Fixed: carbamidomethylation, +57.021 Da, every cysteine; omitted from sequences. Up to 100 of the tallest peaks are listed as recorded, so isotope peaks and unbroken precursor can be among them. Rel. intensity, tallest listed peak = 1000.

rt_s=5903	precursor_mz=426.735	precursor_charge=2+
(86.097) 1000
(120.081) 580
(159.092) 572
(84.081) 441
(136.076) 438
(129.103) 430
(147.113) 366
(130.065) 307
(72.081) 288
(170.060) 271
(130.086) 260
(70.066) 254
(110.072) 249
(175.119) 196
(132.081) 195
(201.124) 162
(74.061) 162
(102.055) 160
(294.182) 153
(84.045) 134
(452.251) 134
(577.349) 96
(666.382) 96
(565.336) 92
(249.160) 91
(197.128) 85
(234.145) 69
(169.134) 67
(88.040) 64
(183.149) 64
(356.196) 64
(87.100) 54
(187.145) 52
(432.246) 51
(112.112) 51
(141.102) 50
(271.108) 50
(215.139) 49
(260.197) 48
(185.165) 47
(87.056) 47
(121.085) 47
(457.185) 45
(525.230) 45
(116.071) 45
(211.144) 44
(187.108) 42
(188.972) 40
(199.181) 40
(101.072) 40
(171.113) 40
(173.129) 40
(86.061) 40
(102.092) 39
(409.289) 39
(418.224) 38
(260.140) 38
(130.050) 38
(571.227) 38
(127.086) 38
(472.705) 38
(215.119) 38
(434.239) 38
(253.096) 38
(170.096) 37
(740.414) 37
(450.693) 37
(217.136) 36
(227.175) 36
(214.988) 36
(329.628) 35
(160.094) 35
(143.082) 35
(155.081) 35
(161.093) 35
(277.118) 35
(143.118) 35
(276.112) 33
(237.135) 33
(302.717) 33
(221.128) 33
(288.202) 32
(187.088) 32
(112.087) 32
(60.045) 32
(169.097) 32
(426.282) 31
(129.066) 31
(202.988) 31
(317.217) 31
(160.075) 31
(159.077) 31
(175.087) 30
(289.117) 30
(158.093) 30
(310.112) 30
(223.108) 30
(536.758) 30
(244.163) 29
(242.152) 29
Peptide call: WTIGTFK (prob. 0.98)
PTMs: none
Chemical formula: C42H61N9O10
Monoisotopic mass: 851.4541 Da
Cleavages seen: 5 of 6
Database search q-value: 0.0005
Order taken from the database: G4-T5
What each peak is:
  74.06 imm. T
  84.08 imm. K-NH3
  86.10 imm. L/I
  87.10 imm. L/I M+1
  120.08 imm. F
  121.09 imm. F M+1
  129.10 y(1)-H2O
  130.09 y(1)-NH3
  147.11 y(1)
  159.09 imm. W
  160.09 imm. W M+1
  260.14 a(2)
  294.18 y(2)
  418.22 precursor-NH3++
  434.24 y(4)-H2O
  452.25 y(4)
  565.34 y(5)
  666.38 y(6)

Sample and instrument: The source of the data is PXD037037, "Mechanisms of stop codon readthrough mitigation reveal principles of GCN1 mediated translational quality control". Organisms in this study: Caenorhabditis elegans and Homo sapiens. Proteins were subjected to digestion with trypsin. Instrument: Q Exactive HF, HCD.